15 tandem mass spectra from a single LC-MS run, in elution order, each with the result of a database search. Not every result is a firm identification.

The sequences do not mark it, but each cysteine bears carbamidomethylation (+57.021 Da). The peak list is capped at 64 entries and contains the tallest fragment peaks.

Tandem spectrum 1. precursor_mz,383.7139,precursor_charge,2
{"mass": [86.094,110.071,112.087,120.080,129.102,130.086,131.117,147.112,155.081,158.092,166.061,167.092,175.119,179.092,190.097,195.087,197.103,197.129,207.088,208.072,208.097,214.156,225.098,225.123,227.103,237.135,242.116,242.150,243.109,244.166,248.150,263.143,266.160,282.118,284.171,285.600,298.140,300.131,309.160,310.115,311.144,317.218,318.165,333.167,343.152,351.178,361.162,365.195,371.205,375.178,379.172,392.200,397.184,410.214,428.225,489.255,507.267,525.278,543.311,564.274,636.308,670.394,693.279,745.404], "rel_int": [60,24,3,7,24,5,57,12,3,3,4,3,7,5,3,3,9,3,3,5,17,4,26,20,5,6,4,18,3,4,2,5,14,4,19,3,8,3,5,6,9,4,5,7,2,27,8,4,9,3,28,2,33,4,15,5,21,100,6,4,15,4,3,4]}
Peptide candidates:
- LQPGSHK: probable, 85%
Precursor mass error: -0.1 ppm; Precursor neutral mass: 765.413 Da
Fragment matches: 147.112 -> y1 +K, 284.171 -> y2 +H, 371.205 -> y3 +S, 428.225 -> y4 +G, 525.278 -> y5 +P, 263.143 -> y5 2+, 242.150 -> b2 +LQ, 129.102 -> y1-H2O, 130.086 -> y1-NH3, 266.160 -> y2-H2O, 410.214 -> y4-H2O, 507.267 -> y5-H2O, 636.308 -> y6-NH3, 318.165 -> y6-H2O 2+, 225.123 -> b2-NH3, 214.156 -> a2, 155.081 -> internal PG, 197.103 -> internal SH-CO, 207.088 -> internal SH-H2O, 225.098 -> internal SH, 282.118 -> internal GSH, 379.172 -> internal PGSH, 110.071 -> immonium H

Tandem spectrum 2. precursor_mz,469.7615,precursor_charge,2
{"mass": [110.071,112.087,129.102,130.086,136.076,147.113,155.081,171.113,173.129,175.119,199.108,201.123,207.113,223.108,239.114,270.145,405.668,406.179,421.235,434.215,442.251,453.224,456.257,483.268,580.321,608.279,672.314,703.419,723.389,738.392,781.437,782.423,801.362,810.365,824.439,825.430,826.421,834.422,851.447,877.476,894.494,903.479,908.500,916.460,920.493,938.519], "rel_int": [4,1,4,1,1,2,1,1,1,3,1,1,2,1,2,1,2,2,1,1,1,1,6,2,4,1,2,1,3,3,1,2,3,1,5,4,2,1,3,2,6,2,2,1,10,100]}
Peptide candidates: no reliable match
Precursor neutral mass: 937.508 Da

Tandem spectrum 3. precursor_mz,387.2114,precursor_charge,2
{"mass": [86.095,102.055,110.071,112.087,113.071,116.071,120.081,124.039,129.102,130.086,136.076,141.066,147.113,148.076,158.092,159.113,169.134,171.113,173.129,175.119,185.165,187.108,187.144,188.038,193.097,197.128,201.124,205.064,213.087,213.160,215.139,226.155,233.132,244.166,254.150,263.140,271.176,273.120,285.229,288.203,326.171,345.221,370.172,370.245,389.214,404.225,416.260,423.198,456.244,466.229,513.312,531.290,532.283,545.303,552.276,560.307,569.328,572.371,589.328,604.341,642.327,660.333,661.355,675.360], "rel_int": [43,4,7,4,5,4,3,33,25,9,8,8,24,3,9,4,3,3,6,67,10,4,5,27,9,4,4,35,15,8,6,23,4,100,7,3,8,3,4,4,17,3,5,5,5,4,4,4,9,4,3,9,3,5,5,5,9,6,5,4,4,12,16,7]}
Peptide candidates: unknown
Precursor neutral mass: 772.408 Da

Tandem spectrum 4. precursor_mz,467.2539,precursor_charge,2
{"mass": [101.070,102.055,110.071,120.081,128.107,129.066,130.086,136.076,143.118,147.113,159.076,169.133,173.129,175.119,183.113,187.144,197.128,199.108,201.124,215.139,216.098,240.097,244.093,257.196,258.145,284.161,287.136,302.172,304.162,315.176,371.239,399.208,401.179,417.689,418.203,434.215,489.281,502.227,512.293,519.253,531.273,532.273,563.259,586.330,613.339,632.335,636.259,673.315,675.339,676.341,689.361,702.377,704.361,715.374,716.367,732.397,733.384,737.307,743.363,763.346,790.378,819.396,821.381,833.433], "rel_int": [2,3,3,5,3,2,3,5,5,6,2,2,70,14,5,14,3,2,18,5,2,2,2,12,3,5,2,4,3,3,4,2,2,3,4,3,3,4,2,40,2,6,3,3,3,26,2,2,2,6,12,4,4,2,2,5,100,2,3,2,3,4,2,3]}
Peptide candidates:
- SITITNER: secure, 98%
Precursor mass error: +0.6 ppm; Precursor neutral mass: 932.493 Da
Fragment matches: 175.119 -> y1 +R, 304.162 -> y2 +E, 418.203 -> y3 +N, 519.253 -> y4 +T, 632.335 -> y5 +I, 733.384 -> y6 +T, 201.124 -> b2 +SI, 302.172 -> b3 +T, 287.136 -> y2-NH3, 401.179 -> y3-NH3, 502.227 -> y4-NH3, 715.374 -> y6-H2O, 183.113 -> b2-H2O, 284.161 -> b3-H2O, 173.129 -> a2, 187.144 -> internal IT-CO, 197.128 -> internal IT-H2O, 215.139 -> internal IT, 216.098 -> internal TN, 244.093 -> internal NE, 102.055 -> immonium E

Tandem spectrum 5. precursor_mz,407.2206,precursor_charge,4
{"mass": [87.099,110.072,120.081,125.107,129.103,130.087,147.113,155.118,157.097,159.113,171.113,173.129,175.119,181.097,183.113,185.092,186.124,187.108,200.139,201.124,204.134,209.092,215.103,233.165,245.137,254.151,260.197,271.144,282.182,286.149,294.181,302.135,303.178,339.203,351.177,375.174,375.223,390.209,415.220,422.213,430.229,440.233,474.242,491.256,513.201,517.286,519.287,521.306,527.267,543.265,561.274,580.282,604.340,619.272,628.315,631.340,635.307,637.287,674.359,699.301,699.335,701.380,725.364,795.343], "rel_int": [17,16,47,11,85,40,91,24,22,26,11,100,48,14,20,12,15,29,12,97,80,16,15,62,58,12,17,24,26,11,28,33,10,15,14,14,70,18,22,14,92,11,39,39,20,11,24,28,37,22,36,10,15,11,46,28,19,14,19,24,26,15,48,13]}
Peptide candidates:
- STKPSSLLSPTSHQR: probable, 90%
Precursor mass error: +0.0 ppm; Precursor neutral mass: 1624.853 Da
Fragment matches: 175.119 -> y1 +R, 303.178 -> y2 +Q, 440.233 -> y3 +H, 527.267 -> y4 +S, 628.315 -> y5 +T, 725.364 -> y6 +P, 701.380 -> b7, 286.149 -> y2-NH3, 110.072 -> immonium H

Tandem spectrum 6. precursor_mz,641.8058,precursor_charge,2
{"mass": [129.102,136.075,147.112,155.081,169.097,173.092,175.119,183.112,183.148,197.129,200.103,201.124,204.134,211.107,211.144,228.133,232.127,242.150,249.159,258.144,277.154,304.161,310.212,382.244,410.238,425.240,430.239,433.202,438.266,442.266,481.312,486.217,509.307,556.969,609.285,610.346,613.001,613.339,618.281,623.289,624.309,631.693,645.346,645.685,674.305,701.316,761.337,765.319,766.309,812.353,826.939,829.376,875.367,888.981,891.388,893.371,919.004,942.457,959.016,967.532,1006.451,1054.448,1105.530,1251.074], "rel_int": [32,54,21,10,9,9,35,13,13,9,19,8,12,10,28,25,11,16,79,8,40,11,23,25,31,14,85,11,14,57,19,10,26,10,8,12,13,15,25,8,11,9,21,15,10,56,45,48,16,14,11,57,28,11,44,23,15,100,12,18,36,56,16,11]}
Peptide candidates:
- IYLQM[+15.9949]ANEER: probable, 85%
Precursor mass error: -4.1 ppm; Precursor neutral mass: 1281.597 Da
Fragment matches: 175.119 -> y1 +R, 304.161 -> y2 +E, 433.202 -> y3 +E, 618.281 -> y5 +AN, 765.319 -> y6 +M[+15.9949], 893.371 -> y7 +Q, 1006.451 -> y8 +L, 277.154 -> b2 +IY, 701.316 -> y6-CH4SO, 829.376 -> y7-CH4SO, 875.367 -> y7-H2O, 942.457 -> y8-CH4SO, 1105.530 -> y9-CH4SO, 249.159 -> a2, 136.075 -> immonium Y

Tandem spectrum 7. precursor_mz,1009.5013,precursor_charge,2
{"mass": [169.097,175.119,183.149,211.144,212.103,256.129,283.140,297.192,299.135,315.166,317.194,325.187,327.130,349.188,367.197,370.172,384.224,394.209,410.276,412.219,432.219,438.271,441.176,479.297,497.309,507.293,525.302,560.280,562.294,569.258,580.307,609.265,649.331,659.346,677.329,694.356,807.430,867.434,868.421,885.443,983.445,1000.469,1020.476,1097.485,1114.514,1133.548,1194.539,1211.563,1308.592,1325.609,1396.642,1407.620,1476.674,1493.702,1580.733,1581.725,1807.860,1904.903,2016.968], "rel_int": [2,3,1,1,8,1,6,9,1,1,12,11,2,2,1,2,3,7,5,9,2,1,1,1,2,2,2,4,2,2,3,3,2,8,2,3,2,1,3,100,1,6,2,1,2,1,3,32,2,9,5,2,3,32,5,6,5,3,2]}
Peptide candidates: unidentified
Precursor neutral mass: 2016.988 Da

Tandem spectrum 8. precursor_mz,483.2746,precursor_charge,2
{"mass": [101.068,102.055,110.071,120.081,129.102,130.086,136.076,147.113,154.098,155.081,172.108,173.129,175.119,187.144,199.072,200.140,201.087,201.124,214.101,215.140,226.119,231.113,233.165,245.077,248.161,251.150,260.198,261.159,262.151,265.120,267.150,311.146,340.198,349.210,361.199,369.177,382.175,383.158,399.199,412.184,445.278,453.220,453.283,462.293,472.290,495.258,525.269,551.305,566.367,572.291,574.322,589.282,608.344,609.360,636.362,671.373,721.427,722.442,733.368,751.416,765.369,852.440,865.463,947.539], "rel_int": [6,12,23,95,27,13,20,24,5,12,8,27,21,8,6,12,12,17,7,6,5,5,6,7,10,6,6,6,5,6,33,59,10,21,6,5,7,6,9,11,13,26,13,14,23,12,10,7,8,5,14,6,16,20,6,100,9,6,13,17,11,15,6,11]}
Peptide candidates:
- KTQYANIK: favoured, 70%
Precursor neutral mass: 964.535 Da
Fragment matches: 147.113 -> y1 +K, 260.198 -> y2 +I, 445.278 -> y4 +AN, 608.344 -> y5 +Y, 129.102 -> y1-H2O, 130.086 -> y1-NH3, 340.198 -> b3-H2O, 136.076 -> immonium Y
Probably co-isolated: EDLFITTK/2 at m/z 483.76, with 245.077 -> b2, 248.161 -> y2, 349.210 -> y3, 462.293 -> y4, 609.360 -> y5, 722.442 -> y6

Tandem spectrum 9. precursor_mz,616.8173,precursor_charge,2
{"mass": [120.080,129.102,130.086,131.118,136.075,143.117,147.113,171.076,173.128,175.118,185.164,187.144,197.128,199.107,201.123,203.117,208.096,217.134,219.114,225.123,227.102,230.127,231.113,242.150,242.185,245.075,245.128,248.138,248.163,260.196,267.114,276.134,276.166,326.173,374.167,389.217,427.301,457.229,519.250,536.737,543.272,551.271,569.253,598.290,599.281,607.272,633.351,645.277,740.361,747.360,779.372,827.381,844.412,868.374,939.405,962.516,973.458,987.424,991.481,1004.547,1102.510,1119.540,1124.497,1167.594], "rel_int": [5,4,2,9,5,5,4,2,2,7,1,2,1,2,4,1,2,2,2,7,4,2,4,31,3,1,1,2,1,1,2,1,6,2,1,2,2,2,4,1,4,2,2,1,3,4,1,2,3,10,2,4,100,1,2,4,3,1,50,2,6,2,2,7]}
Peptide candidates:
- IQFPEVNETR: secure, 98%
Precursor mass error: +0.3 ppm; Precursor neutral mass: 1231.620 Da
Fragment matches: 175.118 -> y1 +R, 276.166 -> y2 +T, 519.250 -> y4 +NE, 747.360 -> y6 +EV, 844.412 -> y7 +P, 991.481 -> y8 +F, 1119.540 -> y9 +Q, 242.150 -> b2 +IQ, 389.217 -> b3 +F, 827.381 -> y7-NH3, 1102.510 -> y9-NH3, 551.271 -> y9-H2O 2+, 225.123 -> b2-NH3, 598.290 -> b5-NH3, 199.107 -> internal PE-CO, 217.134 -> internal FP-CO, 227.102 -> internal PE, 245.128 -> internal FP, 248.138 -> internal QF-CO, 276.134 -> internal QF, 374.167 -> internal FPE, 569.253 -> internal PEVNE, 120.080 -> immonium F

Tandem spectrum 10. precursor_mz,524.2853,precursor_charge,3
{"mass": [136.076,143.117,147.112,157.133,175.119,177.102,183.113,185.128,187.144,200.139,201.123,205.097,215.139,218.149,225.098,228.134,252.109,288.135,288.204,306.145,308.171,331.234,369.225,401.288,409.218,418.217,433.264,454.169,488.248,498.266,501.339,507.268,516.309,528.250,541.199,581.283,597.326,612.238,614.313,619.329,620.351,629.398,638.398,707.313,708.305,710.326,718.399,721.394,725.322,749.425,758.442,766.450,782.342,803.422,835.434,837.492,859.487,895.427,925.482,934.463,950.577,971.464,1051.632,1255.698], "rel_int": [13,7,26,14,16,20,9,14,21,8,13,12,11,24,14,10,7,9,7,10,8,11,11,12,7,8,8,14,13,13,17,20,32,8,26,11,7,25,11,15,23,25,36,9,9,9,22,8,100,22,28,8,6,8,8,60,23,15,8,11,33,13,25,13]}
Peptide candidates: no peptide assigned
Precursor neutral mass: 1569.834 Da

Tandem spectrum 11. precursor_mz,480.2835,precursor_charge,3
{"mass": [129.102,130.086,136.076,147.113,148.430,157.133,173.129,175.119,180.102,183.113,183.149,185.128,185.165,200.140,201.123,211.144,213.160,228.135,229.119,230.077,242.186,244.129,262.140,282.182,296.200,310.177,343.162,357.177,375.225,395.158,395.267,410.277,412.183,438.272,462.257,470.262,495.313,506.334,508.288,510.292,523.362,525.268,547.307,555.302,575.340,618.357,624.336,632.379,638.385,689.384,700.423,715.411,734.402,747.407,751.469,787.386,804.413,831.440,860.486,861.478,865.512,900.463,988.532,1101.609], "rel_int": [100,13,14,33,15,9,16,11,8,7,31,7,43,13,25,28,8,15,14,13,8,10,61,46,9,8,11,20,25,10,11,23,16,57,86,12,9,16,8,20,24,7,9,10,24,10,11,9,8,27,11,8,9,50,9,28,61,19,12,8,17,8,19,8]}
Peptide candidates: none found
Precursor neutral mass: 1437.829 Da
A peptide near this m/z would explain some peaks: IKPLAIDNLSIDK/3 at m/z 480.62, with 147.113 -> y1, 242.186 -> b2, 262.140 -> y2, 375.225 -> y3, 462.257 -> y4, 523.362 -> b5, 575.340 -> y5, 689.384 -> y6, 751.469 -> b7, 804.413 -> y7, 865.512 -> b8, 988.532 -> y9, 1101.609 -> y10

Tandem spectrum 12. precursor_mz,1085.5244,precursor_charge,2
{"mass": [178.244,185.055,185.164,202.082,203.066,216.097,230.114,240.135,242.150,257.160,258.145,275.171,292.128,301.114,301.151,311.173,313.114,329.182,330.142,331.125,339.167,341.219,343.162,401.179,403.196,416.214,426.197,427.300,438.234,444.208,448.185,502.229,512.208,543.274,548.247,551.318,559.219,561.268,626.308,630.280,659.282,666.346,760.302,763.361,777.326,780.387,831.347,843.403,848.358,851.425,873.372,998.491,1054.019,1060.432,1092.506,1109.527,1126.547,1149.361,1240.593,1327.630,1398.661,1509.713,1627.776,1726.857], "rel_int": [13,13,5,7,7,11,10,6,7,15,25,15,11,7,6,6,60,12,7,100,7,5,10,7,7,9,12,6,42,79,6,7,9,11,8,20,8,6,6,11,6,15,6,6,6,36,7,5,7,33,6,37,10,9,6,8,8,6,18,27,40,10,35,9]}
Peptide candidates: no peptide assigned
Precursor neutral mass: 2169.034 Da

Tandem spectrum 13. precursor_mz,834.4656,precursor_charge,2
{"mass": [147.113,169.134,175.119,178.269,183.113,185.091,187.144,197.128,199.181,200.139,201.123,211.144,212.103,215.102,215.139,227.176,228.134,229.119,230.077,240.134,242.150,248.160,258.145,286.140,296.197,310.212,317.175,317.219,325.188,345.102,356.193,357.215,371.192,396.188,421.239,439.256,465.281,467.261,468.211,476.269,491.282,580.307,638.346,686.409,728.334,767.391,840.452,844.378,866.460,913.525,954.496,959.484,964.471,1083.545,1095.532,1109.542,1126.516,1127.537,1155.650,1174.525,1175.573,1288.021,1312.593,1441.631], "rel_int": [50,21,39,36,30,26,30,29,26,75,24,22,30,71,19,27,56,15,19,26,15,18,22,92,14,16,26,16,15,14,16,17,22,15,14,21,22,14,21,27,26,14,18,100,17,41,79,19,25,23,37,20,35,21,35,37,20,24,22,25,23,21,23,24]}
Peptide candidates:
- VDAVQLEINPLVETK: probable, 85%
Precursor mass error: +1.5 ppm; Precursor neutral mass: 1666.917 Da
Fragment matches: 147.113 -> y1 +K, 248.160 -> y2 +T, 476.269 -> y4 +VE, 686.409 -> y6 +PL, 913.525 -> y8 +IN, 1155.650 -> y10 +LE, 215.102 -> b2 +VD, 286.140 -> b3 +A, 258.145 -> a3, 310.212 -> internal PLV, 325.188 -> internal INP, 371.192 -> internal QLE, 439.256 -> internal PLVE

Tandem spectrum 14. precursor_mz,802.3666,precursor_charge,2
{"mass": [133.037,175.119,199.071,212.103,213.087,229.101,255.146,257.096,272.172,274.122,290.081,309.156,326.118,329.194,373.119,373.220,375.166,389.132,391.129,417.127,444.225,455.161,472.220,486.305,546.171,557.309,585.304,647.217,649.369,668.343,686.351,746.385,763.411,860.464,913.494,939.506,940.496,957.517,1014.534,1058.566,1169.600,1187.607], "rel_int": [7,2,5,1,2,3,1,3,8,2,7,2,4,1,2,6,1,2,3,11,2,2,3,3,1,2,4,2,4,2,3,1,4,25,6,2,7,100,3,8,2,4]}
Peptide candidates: unassigned
Precursor neutral mass: 1602.719 Da

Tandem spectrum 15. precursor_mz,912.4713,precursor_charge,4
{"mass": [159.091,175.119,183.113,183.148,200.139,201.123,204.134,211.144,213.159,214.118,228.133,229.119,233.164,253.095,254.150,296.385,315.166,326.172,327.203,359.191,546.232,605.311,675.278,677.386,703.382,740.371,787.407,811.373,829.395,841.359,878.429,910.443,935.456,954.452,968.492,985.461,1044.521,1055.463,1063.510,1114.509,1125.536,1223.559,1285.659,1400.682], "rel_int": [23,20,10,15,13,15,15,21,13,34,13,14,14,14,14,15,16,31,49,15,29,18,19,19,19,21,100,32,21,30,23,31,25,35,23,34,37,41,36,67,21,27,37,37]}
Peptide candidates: not identified
Precursor neutral mass: 3645.856 Da

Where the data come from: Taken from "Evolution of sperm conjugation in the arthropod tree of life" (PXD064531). Sample conditions: organism: Cuerna striata; material: spermatostyles (pooled from several males); extract: SDS-PAGE gel slice, in-gel tryptic digest; fraction: gel slice 2. The peptides result from digestion with trypsin. The experiment used Orbitrap Fusion Lumos as its mass spectrometer.